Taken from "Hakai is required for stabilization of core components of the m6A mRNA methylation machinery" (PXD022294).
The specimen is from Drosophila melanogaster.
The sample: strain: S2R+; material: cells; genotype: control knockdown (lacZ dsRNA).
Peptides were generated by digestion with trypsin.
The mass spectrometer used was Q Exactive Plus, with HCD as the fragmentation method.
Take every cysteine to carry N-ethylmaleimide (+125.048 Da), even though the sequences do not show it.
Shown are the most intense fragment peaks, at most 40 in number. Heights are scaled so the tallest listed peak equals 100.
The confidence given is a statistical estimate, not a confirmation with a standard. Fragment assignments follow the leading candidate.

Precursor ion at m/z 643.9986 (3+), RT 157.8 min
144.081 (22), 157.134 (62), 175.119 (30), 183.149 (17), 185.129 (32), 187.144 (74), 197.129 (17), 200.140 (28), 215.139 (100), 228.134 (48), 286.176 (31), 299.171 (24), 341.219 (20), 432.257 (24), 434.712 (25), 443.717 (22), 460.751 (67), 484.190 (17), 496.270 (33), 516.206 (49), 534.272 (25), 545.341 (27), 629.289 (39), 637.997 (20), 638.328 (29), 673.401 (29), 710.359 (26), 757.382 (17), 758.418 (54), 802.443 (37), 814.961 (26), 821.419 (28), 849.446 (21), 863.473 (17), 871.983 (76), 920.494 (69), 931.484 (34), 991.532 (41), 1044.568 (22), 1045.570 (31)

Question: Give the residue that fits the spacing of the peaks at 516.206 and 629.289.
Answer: The observed gap, 113.083, agrees with the residue mass of leucine or isoleucine (L/I), 113.084.

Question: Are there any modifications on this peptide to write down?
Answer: Negative.

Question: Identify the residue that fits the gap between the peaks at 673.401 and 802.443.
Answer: The separation is 129.042, consistent with glutamate (E) at residue mass 129.043.

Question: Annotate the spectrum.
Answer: y1 +R = 175.119; y4 +SAV = 432.257; y5 +L = 545.341; y6 +Q = 673.401; y7 +E = 802.443; y8 +E = 931.484; y9 +L = 1044.568; b4 = 516.206; b5 +L = 629.289; b6 +K = 757.382; b7++ +E = 443.717; y14-NH3++ = 821.419; b7-H2O++ = 434.712; prec-H2O+++ = 637.997; prec-NH3+++ = 638.328

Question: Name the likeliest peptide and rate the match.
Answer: RDEDLKELEEQLSAVR
Estimated probability: 0.99

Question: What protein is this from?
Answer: Golgi microtubule-associated protein, isoform D (Gmap, A0A4D6K5M0), residues 712 to 727.

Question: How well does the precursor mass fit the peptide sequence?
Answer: m/z calculated: 644.0007. Resulting error: -3.3 ppm.